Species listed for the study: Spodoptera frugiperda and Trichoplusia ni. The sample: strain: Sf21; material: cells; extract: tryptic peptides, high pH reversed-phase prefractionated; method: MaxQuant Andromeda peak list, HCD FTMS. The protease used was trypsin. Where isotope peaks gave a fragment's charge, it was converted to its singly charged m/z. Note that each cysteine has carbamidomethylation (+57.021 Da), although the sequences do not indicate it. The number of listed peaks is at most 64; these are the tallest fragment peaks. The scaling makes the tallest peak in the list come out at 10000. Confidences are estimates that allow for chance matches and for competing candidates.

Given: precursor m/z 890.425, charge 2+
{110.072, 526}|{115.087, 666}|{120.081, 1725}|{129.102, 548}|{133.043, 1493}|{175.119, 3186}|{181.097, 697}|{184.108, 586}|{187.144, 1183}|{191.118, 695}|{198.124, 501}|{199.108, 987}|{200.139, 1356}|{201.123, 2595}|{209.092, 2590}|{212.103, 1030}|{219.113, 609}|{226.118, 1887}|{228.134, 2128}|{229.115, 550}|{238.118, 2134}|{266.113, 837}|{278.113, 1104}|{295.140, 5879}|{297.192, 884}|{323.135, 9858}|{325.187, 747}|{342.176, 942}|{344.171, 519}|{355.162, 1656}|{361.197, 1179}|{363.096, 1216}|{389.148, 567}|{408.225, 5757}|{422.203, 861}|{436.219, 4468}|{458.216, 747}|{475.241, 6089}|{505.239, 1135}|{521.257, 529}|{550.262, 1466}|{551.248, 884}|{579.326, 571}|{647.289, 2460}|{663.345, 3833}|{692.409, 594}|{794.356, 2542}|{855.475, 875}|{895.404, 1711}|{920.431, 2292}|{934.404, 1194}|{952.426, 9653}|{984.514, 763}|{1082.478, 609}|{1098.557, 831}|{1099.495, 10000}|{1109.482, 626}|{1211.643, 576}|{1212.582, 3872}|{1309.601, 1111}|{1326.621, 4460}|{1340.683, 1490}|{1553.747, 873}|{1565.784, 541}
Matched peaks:
175.119 y1 +R
361.197 y2 +W
475.241 y3 +N
647.289 y5 +GD
794.356 y6 +F
895.404 y7 +T
952.426 y8 +G
1099.495 y9 +F
1212.582 y10 +L
1326.621 y11 +N
1553.747 y14 +GGL
344.171 y2-NH3
458.216 y3-NH3
1309.601 y11-NH3
209.092 b2-H2O
266.113 b3-H2O
323.135 b4-H2O
436.219 b5-H2O
551.248 b6-NH3
663.345 b7-H2O
199.108 a2
200.139 int. LN-CO
212.103 int. PGG
228.134 int. LN
325.187 int. PGGL
342.176 int. GGLN
120.081 F immonium
Candidate sequences: {"EPGGLNLFGTFGDNWR": 0.99}
Elemental formula: C81H114N22O24
Calculated mass: 1778.8376 Da
Bonds covered: 11 of 15